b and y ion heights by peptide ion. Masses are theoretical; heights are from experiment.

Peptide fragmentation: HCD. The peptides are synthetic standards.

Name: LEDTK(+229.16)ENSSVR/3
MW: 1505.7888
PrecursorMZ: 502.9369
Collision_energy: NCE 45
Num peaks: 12
175.119 100 y1+
243.134 20 b2+
274.187 16 y2+
358.161 5 b3+
361.219 13 y3+
448.251 32 y4+
524.801 13 y7++
562.294 42 y5+
575.325 25 y8++
632.838 19 y9++
691.337 25 y6+
697.360 7 y10++

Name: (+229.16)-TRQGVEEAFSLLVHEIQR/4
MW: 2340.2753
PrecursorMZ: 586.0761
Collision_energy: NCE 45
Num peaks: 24
175.119 48 y1+
244.163 4 b2++
303.178 10 y2+
308.192 3 b3++
331.218 4 b1+
336.703 3 b4++
341.685 33 y5++
416.262 35 y3+
450.759 27 b6++
487.319 4 b2+
515.280 100 b7++
545.304 52 y4+
550.799 97 b8++
624.333 59 b9++
667.849 68 b10++
682.363 57 y5+
724.391 9 b11++
781.432 29 y6+
894.516 10 y7+
900.510 3 b6+
1007.600 3 y8+
1029.553 14 b7+
1094.632 3 y9+
1100.590 20 b8+

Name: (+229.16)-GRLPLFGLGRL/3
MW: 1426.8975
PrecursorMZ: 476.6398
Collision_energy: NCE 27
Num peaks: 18
132.102 18 y1+
222.150 44 b2++
278.692 33 b3++
331.703 16 y6++
345.224 12 y3+
383.760 22 b5++
436.771 18 y8++
443.293 14 b2+
457.295 86 b6++
458.309 21 y4+
485.805 28 b7++
515.330 85 y5+
542.347 53 b8++
570.858 41 b9++
571.364 18 y10++
662.398 100 y6+
775.482 8 y7+
872.535 26 y8+

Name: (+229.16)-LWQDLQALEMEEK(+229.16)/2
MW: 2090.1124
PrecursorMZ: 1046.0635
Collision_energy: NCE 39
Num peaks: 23
343.254 93 b1+
376.276 61 y1+
505.318 38 y2+
529.334 40 b2+
634.361 22 y3+
657.392 24 b3+
765.401 36 y4+
772.419 100 b4+
885.503 24 b5+
894.444 23 y5+
1007.528 19 y6+
1013.562 31 b6+
1078.565 24 y7+
1084.599 26 b7+
1197.683 10 b8+
1206.624 10 y8+
1319.708 15 y9+
1326.725 11 b9+
1434.735 7 y10+
1457.766 2 b10+
1562.793 3 y11+
1586.809 2 b11+
1748.873 2 y12+

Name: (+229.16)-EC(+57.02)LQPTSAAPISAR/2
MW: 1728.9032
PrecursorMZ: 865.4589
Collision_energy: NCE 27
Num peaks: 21
175.119 18 y1+
246.156 3 y2+
333.188 6 y3+
359.213 29 b1+
519.243 19 b2+
543.325 20 y5+
614.362 9 y6+
632.328 30 b3+
685.399 4 y7+
760.386 100 b4+
772.431 8 y8+
857.439 23 b5+
873.479 4 y9+
958.487 4 b6+
970.532 84 y10+
1045.519 5 b7+
1098.590 16 y11+
1116.556 9 b8+
1187.593 22 b9+
1211.674 7 y12+
1371.705 12 y13+

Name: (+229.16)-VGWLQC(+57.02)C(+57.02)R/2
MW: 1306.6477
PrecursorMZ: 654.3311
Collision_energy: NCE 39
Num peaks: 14
175.119 66 y1+
329.239 65 b1+
335.150 22 y2+
386.260 48 b2+
495.180 17 y3+
572.339 100 b3+
623.239 24 y4+
685.423 71 b4+
736.323 31 y5+
813.482 48 b5+
922.402 14 y6+
973.513 13 b6+
979.424 95 y7+
1133.543 15 b7+

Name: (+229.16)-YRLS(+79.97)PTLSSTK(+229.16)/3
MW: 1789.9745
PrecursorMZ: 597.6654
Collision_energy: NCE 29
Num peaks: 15
275.171 32 b2++
326.197 2 y4++
331.713 11 b3++
376.276 33 y1+
415.212 62 b4++
477.323 26 y2+
481.790 28 y7++
514.262 5 b6++
564.355 60 y3+
570.804 11 b7++
614.320 4 b8++
651.387 100 y4+
764.472 35 y5+
865.519 5 y6+
962.572 89 y7+

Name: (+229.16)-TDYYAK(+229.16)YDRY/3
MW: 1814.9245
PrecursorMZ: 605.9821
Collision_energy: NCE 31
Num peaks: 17
182.081 7 y1+
331.218 4 b1+
338.182 40 y2+
446.245 46 b2+
487.269 3 y5++
522.787 5 y6++
600.837 46 b6++
604.319 25 y7++
609.308 25 b3+
682.369 12 b7++
685.851 76 y8++
739.882 100 b8++
743.364 15 y9++
772.371 10 b4+
843.409 6 b5+
973.530 3 y5+
1044.568 4 y6+

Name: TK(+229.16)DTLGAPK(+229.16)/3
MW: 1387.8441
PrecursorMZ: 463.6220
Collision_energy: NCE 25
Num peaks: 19
237.168 43 y2++
272.686 4 y3++
287.674 1 b3++
338.197 7 b4++
357.739 1 y5++
376.276 12 y1+
394.739 3 b5++
423.250 4 b6++
458.769 8 b7++
459.313 5 b2+
473.328 100 y2+
544.366 6 y3+
574.340 10 b3+
601.387 42 y4+
675.387 14 b4+
714.471 4 y5+
788.472 5 b5+
845.493 4 b6+
916.530 11 b7+

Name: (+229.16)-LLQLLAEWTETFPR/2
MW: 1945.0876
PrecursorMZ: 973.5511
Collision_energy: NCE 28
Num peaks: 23
175.119 6 y1+
272.172 24 y2+
343.254 100 b1+
419.240 16 y3+
456.338 74 b2+
520.288 45 y4+
584.397 63 b3+
649.330 6 y5+
697.481 59 b4+
750.378 13 y6+
810.565 55 b5+
881.602 27 b6+
936.457 36 y7+
1010.645 45 b7+
1065.500 21 y8+
1136.537 33 y9+
1196.724 8 b8+
1249.621 25 y10+
1297.772 3 b9+
1362.705 15 y11+
1426.814 6 b10+
1490.764 11 y12+
1603.848 11 y13+

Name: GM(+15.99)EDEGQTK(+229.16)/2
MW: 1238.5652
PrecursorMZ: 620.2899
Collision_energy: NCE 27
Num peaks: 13
205.064 41 b2+
334.107 30 b3+
376.276 63 y1+
449.134 21 b4+
477.323 90 y2+
518.261 18 y7++
578.176 21 b5+
605.382 27 y3+
662.403 100 y4+
763.256 11 b7+
791.446 31 y5+
906.473 23 y6+
1035.516 27 y7+

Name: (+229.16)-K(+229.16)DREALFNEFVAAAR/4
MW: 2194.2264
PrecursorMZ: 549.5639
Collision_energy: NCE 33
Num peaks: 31
175.119 13 y1+
244.153 3 y5++
246.156 4 y2+
294.218 2 b1++
317.193 19 y3+
317.687 1 y6++
329.871 2 b4+++
351.731 3 b2++
353.550 2 b5+++
388.230 91 y4+
391.245 4 b6+++
440.268 10 b7+++
478.282 36 b8+++
487.299 73 y5+
494.303 2 b4++
521.296 100 b9+++
529.822 2 b5++
570.319 23 b10+++
586.364 14 b6++
603.342 6 b11+++
627.021 1 b12+++
634.367 31 y6+
659.898 14 b7++
674.379 2 b14+++
702.455 1 b2+
716.919 29 b8++
763.410 8 y7+
781.441 72 b9++
854.975 22 b10++
877.453 3 y8+
904.509 2 b11++

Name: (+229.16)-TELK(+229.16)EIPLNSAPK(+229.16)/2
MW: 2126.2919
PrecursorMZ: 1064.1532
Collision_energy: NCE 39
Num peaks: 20
331.218 8 b1+
376.276 21 y1+
460.260 33 b2+
473.328 100 y2+
544.366 12 y3+
573.345 15 b3+
586.868 10 b6++
631.398 10 y4+
691.937 4 b8++
745.441 6 y5+
748.958 6 b9++
930.602 30 b4+
955.577 23 y7+
1059.645 78 b5+
1068.661 3 y8+
1172.729 29 b6+
1269.782 2 b7+
1382.866 3 b8+
1496.909 4 b9+
1654.978 3 b11+